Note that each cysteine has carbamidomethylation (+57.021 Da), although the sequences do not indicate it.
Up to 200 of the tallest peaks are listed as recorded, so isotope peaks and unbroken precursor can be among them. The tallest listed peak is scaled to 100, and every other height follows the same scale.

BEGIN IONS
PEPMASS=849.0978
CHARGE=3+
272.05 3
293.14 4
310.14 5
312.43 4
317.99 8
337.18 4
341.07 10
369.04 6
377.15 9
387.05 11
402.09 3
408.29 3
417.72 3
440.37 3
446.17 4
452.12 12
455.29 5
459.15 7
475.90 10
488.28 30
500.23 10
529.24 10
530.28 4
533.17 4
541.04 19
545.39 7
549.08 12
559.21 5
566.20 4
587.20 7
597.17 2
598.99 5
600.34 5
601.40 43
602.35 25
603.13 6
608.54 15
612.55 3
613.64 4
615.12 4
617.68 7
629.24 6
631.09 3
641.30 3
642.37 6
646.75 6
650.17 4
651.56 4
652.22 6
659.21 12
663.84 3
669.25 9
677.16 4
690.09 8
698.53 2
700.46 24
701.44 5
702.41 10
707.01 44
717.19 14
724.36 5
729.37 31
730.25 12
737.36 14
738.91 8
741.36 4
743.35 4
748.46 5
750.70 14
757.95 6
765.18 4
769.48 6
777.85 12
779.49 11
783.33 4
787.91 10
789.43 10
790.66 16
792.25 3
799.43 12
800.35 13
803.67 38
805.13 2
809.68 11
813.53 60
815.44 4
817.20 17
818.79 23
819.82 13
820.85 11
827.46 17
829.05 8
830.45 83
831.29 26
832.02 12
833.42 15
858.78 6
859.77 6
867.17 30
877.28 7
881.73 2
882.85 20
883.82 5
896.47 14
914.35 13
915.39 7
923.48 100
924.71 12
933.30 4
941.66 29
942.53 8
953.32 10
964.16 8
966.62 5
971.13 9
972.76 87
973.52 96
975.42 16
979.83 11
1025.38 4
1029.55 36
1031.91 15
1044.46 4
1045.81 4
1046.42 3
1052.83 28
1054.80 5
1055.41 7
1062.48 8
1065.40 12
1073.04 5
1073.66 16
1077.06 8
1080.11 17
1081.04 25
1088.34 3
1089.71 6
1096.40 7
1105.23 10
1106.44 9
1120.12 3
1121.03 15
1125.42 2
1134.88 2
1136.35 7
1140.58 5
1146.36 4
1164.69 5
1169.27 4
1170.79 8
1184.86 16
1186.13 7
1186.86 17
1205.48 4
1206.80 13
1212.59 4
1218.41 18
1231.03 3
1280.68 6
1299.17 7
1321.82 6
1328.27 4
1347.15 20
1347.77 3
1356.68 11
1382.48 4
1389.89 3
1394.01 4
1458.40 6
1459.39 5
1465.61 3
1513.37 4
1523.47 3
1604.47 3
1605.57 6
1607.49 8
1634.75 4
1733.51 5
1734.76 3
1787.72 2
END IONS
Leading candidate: DGTLPDPSSTDNQEFQIVLSIIR
Confidence in the match: 99%
Next best: none found
Precursor mass error: +0.3 ppm
Bond coverage: 10 of 22
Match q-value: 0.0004
Order not fixed by the main ion series: D1-L4, D6-S8, S9-T10, D11-E14, S20-R23
Annotation: 387.05 [b4] | 488.28 [y4] | 601.40 [y5] | 700.46 [y6] | 701.44 [y6 iso1] | 729.37 [b14 2+] | 783.33 [b8] | 787.91 [y13 2+] | 813.53 [y7] | 867.17 [b16 2+] | 914.35 [b17-H2O 2+] | 923.48 [b17 2+] | 941.66 [y8] | 942.53 [y8 iso1] | 953.32 [b10-H2O] | 972.76 [b18 2+] | 1029.55 [b19 2+] | 1031.91 [y18 2+] | 1080.11 [y19 2+] | 1206.80 [y22-H2O 2+]

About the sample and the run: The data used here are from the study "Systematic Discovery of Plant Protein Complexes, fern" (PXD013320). Taxonomy: Ceratopteris richardii. Sample conditions: run type: fraction series; material: frond extract; extract: native extract, size exclusion chromatography. Protease for the digest: trypsin. Instrument = Orbitrap Fusion. MS2 resolution: low (0.5 m/z tolerance).